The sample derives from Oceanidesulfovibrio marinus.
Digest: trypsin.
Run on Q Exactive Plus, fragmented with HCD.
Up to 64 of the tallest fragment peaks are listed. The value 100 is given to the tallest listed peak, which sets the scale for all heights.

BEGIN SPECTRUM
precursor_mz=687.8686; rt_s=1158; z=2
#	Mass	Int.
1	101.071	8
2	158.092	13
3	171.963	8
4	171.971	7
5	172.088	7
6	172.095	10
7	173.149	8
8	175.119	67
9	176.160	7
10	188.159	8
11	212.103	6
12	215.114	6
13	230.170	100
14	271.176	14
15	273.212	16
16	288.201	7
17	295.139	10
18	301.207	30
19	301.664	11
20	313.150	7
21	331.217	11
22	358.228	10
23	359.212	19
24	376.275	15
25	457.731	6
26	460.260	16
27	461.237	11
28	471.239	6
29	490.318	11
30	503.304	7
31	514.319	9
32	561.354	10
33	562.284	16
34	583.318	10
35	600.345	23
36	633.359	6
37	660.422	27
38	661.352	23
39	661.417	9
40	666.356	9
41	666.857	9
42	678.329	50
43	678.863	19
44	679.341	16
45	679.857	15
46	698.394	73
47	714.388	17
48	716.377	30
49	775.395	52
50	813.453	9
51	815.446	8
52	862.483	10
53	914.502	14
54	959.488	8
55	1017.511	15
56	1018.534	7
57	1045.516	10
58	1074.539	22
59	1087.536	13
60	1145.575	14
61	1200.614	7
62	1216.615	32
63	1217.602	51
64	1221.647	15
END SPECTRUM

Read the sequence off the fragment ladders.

The precursor, m/z 687.8686 with charge state 2+, has neutral mass 1373.723 Da.

y ladder as read from the C-terminus, with water plus a proton (19.018) as the base:
y1 175.119: +156.101 = R
y2 288.201: +113.082 = L/I
y 600.345: +312.144 = a gap, left open
y 714.388: +114.043 = N
y 813.453: +99.065 = V
y 914.502: +101.049 = T
y 1074.539: +160.037 = C(+57.02)
From the last y ion to the intact peptide (MH+): 300.19 = A with the terminal +229.16

b fragments, read from the N-terminus, starting with one proton (1.007):
b1 301.207: +300.200 = A with the terminal +229.16
b2 461.237: +160.030 = C(+57.02)
b3 562.284: +101.047 = T
b4 661.352: +99.068 = V
b5 775.395: +114.043 = N
b7 959.488: +184.093 = tentatively P + S, order unknown
b8 1087.536: +128.048 = Q
b9 1200.614: +113.078 = L/I
From the end of the b ladder to the whole peptide (MH+, less water): 156.11 = R

What the steps support is (tmt)-AC(cam)TVN[184.093]QLR; they leave the rest open. Each L may be isoleucine.

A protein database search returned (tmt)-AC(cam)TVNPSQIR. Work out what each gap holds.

The gap of 184.093 is PS, calculated 184.085.
Total: 1373.729 Da calculated, 1373.723 Da from the precursor.

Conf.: probable, 90%
Annotation: y(1) +R = 175.119 | y(2) +I = 288.201 | y(5) +PSQ = 600.345 | y(6) +N = 714.388 | y(7) +V = 813.453 | y(8) +T = 914.502 | y(9) +C(cam) = 1074.539 | b(1) +(tmt)-A = 301.207 | b(2) +C(cam) = 461.237 | b(3) +T = 562.284 | b(4) +V = 661.352 | b(5) +N = 775.395 | b(7) +PS = 959.488 | b(8) +Q = 1087.536 | b(9) +I = 1200.614 | y(1)-NH3 = 158.092 | y(2)-NH3 = 271.176 | y(5)-NH3 = 583.318 | a(1) = 273.212 | a(4) = 633.359 | parent-H2O²⁺ = 678.863 | internal PSQ-H2O = 295.139 | internal PSQ = 313.150 | imm Q = 101.071 | tag ion = 230.170